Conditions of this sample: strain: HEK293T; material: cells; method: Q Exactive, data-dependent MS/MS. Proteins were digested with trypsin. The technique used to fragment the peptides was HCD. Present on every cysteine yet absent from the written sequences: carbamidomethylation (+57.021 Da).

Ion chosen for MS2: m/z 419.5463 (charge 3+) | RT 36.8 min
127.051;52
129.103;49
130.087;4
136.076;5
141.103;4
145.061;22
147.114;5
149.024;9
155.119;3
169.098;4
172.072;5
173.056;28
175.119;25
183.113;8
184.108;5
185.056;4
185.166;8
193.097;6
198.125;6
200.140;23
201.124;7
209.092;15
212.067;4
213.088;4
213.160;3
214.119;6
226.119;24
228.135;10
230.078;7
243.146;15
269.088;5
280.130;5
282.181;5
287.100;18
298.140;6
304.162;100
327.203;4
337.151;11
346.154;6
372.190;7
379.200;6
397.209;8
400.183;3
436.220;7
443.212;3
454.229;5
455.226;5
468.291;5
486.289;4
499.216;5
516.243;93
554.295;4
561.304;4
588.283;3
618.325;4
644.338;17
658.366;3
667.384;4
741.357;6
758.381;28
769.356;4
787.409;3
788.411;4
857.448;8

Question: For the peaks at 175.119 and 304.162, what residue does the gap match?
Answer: Peak-to-peak difference 129.043; matches glutamate (E), residue mass 129.043.

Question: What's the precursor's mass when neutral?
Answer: Take the m/z, subtract 1.00728, multiply what remains by 3, and you get 1255.617 Da.

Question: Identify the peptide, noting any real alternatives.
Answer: GDNLVNKPDER
Confidence: 99%
Alternative assignments: none

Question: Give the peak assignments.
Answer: a2+ at 145.061; b2+ at 173.056; y1+ at 175.119; int(LV-CO) at 185.166; int(NL-CO) at 200.140; int(PD) at 213.088; int(LV) at 213.160; int(VN) at 214.119; int(NL) at 228.135; int(DN) at 230.078; int(NK) at 243.146; b3-H2O+ at 269.088; b3+ at 287.100; y2+ at 304.162; int(NLV) at 327.203; a4+ at 372.190; b4+ at 400.183; int(NKPD) at 455.226; y4-NH3+ at 499.216; y4+ at 516.243; y5+ at 644.338; y6-NH3+ at 741.357; y6+ at 758.381; y7+ at 857.448

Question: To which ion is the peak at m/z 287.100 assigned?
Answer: The peak at m/z 287.100 belongs to b3+, i.e. the first 3 residues (GDN), charge 1+.